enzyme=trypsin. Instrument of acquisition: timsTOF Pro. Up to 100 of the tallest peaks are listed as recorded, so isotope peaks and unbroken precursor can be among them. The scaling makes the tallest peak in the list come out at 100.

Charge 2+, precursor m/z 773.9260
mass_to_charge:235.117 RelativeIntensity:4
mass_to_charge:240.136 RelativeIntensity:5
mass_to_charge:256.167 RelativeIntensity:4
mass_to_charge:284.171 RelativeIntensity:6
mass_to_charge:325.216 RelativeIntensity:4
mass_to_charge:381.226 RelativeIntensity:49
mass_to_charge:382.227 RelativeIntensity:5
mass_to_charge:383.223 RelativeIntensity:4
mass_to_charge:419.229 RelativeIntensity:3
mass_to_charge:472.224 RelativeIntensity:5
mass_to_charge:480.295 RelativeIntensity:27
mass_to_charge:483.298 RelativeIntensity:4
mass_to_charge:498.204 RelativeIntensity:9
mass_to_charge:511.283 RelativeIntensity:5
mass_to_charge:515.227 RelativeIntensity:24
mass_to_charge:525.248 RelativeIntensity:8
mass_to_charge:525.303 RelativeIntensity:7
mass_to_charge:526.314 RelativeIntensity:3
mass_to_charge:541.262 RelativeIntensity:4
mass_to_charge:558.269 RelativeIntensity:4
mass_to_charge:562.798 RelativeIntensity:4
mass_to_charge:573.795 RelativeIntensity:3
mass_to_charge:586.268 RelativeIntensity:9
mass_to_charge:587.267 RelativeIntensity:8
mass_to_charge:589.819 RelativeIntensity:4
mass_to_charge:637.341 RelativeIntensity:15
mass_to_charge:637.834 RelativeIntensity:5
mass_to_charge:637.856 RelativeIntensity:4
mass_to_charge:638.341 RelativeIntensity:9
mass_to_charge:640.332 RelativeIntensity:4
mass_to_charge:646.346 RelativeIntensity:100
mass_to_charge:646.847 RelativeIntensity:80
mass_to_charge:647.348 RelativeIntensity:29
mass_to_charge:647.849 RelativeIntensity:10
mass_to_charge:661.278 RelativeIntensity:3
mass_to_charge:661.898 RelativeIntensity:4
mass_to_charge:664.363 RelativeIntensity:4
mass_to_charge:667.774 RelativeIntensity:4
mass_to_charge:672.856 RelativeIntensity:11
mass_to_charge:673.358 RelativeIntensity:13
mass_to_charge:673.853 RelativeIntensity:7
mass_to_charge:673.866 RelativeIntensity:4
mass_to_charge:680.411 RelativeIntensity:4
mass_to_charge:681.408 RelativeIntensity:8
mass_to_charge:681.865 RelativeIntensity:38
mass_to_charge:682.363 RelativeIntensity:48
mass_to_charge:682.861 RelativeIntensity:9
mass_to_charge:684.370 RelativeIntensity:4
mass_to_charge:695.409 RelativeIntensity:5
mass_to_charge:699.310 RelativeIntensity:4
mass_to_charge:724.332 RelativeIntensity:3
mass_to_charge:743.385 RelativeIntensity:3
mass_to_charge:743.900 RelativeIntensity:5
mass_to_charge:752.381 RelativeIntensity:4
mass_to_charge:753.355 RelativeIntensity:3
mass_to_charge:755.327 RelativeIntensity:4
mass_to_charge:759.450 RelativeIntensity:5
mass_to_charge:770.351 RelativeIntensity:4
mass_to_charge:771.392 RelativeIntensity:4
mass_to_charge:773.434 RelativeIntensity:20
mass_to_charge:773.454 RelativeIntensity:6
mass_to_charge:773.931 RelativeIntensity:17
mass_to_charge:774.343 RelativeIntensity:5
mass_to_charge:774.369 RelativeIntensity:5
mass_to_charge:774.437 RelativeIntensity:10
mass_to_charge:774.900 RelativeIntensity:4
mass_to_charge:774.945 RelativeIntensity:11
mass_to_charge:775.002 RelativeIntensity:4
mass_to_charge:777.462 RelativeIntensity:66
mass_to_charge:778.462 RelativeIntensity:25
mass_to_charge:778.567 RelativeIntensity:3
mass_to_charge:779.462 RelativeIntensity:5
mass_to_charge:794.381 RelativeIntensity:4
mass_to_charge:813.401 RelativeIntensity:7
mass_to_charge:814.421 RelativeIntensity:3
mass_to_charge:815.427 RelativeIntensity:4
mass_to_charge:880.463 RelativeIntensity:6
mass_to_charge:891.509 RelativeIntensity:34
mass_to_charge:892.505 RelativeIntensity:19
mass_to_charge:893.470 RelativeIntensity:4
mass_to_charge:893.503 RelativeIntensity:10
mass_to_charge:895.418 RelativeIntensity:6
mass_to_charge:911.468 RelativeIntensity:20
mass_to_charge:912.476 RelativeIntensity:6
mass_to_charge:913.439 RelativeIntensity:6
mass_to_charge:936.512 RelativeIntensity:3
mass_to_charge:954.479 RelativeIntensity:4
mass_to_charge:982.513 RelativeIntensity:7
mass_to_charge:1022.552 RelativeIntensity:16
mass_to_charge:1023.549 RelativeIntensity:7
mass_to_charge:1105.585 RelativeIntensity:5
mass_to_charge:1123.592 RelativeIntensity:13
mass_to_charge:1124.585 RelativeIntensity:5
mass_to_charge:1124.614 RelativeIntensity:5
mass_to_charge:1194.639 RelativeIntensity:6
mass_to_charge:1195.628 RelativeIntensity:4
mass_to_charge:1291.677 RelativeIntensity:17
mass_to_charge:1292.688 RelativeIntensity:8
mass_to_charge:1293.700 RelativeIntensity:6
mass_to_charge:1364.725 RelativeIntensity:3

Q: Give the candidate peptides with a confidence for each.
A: AIAPATMNPSIVPHK
Estimated confidence: 99%

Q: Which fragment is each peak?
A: 646.35 (y12^2) | 646.85 (y12^2 M+1) | 777.46 (y7) | 381.23 (y3) | 682.36 (y13^2 M+1) | 681.87 (y13^2) | 891.51 (y8) | 647.35 (y12^2 M+2) | 480.30 (y4) | 778.46 (y7 M+1) | 515.23 (int(PATMN)) | 892.51 (y8 M+1) | 1291.68 (y12) | 773.93 (parent^2) | 1022.55 (y9) | 637.34 (y12-H2O^2) | 673.36 (y13-NH3^2) | 1123.59 (y10) | 672.86 (y13-H2O^2) | 774.95 (parent^2 M+2) | 647.85 (y12^2 M+3) | 774.44 (parent^2 M+1) | 893.50 (y8 M+2) | 682.86 (y13^2 M+2) | 1292.69 (y12 M+1) | 673.85 (y13-NH3^2 M+1) | 525.30 (b6) | 1023.55 (y9 M+1) | 1194.64 (y11) | 284.17 (y2) | 1293.70 (y12 M+2) | 382.23 (y3 M+1) | 240.14 (int(APA)) | 759.45 (y7-H2O) | 1105.59 (y10-H2O) | 637.83 (y12-NH3^2) | 779.46 (y7 M+2) | 752.38 (b8-H2O) | 256.17 (b3) | 680.41 (y6) | 954.48 (b10) | 753.36 (b8-NH3)

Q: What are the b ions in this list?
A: b3, b6 and b10.